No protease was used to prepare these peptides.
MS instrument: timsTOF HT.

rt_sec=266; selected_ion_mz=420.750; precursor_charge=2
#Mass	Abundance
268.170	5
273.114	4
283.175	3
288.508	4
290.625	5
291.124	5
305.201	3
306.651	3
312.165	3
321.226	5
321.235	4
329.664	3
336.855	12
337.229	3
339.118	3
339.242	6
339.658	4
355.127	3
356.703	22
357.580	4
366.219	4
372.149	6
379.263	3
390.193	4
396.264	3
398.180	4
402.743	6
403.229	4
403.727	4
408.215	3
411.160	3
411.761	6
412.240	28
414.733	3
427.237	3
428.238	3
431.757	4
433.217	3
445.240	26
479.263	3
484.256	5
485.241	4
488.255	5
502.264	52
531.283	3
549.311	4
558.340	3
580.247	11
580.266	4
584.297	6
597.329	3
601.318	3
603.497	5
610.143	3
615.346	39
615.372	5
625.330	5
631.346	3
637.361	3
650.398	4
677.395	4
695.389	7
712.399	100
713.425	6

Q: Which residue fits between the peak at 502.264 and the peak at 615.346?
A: Here the gap is 113.082, a match for leucine or isoleucine (L/I) with its residue mass of 113.084.

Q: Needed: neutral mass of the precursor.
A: Neutral mass: 839.485 Da; formula: (m/z − 1.00728) × 2.

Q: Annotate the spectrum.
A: b3-H2O = 321.226, b3 = 339.242, y8^2+ = 356.703, b4 = 396.264, precursor-NH3^2+ = 412.240, y5-H2O = 427.237, y5 = 445.240, y6-H2O = 484.256, y6-NH3 = 485.241, y6 = 502.264, y7-H2O = 597.329, y7 = 615.346, b7 = 637.361, y8 = 712.399

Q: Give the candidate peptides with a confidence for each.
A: KPLGPGSGK (99%)

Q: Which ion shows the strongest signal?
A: At m/z 712.399 the ion is y8, which denotes the last 8 residues (PLGPGSGK), charge 1+.

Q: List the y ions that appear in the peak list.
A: y5, y6, y7 and y8.